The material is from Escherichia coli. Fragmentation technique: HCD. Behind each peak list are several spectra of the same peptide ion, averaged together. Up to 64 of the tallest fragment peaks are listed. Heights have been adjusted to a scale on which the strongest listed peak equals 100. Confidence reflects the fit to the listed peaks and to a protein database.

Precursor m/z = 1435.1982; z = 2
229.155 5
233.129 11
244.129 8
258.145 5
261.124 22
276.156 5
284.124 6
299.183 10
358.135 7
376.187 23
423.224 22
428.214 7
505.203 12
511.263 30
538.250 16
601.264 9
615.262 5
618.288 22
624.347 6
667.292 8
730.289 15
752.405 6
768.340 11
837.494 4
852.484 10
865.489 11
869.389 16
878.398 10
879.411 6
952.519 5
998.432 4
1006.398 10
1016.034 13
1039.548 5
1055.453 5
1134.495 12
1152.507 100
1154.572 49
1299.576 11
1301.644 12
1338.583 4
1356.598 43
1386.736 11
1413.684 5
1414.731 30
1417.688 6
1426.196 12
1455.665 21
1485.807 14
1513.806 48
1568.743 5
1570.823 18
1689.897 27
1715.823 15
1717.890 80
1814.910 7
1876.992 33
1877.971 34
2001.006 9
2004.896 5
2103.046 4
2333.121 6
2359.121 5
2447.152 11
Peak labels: {"276.156": "y2", "423.224": "y3", "538.250": "y4", "667.292": "y5", "768.340": "y6", "869.389": "y7", "998.432": "y8", "1055.453": "y9", "1152.507": "y10", "1299.576": "y11", "1356.598": "y12", "1455.665": "y13", "1568.743": "y14", "1715.823": "y15", "2004.896": "y18", "2359.121": "y21", "299.183": "b3", "511.263": "b5", "624.347": "b6", "752.405": "b7", "865.489": "b8", "952.519": "b9", "1039.548": "b10", "1154.572": "b11", "1301.644": "b12", "1414.731": "b13", "1513.806": "b14", "1570.823": "b15", "1717.890": "b16", "2001.006": "b19", "2447.152": "b23", "258.145": "y2-H2O", "1134.495": "y10-H2O", "1338.583": "y12-H2O", "837.494": "a8", "1386.736": "a13", "1485.807": "a14", "1689.897": "a16", "1426.196": "precursor-H2O++", "284.124": "int(PGE)", "376.187": "int(DFI)", "615.262": "int(PGETTE)"}
Hits:
1. AARPDIQISSDFIVGFPGETTEDFEK - secure
Formula: C128H193N31O44
Monoisotopic mass: 2868.3818 Da
Bonds covered: 21 of 25
Protein: tRNA-2-methylthio-N(6)-dimethylallyladenosine synthase (miaB, P0AEI1)
Residues: 295-320
Order not shown by the fragments: A1-R3, P4-D5, E25-K26